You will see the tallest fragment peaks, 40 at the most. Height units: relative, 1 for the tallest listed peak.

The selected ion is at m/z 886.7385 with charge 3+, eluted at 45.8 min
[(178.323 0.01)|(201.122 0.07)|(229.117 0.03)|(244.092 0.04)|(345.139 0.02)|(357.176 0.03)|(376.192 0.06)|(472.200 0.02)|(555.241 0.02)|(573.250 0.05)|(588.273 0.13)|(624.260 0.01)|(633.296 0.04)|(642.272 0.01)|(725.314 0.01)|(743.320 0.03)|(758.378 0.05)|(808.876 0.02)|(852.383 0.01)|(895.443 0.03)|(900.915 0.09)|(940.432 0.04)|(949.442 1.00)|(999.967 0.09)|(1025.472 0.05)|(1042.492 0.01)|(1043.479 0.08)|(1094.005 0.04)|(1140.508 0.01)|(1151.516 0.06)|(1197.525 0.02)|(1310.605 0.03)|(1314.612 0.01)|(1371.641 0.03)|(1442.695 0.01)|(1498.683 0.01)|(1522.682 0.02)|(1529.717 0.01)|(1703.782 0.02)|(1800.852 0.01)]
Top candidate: DLQDTSTPPSSSAGSANFHGIPDSNR
Estimated probability: 99%
Precursor mass error: -0.6 ppm
Explained intensity: 92%
Bond coverage: 18 of 25
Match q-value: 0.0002
Order not shown by the fragments: D1-L2, S15-N17, G20-I21, P22-D23, S24-R26
Fragment annotation: 201.12 [a2], 229.12 [b2], 244.09 [int. QD], 345.14 [int. QDT], 357.18 [b3], 376.19 [y3], 472.20 [b4], 555.24 [b5-H2O], 573.25 [b5], 588.27 [y5], 642.27 [b6-H2O], 743.32 [b7-H2O], 758.38 [y7], 808.88 [y16^2+], 852.38 [y17^2+], 895.44 [y8], 900.92 [y18^2+], 940.43 [y19-H2O^2+], 949.44 [y19^2+], 999.97 [y20^2+], 1025.47 [y9-NH3], 1042.49 [y9], 1043.48 [y21^2+], 1094.01 [y22^2+], 1151.52 [y23^2+], 1314.61 [y12], 1371.64 [y13], 1442.70 [y14], 1529.72 [y15], 1703.78 [y17]

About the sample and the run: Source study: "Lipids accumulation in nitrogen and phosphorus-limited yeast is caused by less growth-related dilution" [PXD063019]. Species listed for the study: Yarrowia lipolytica and Rhodotorula toruloides. The protease used was trypsin. Precursor fragmentation: HCD.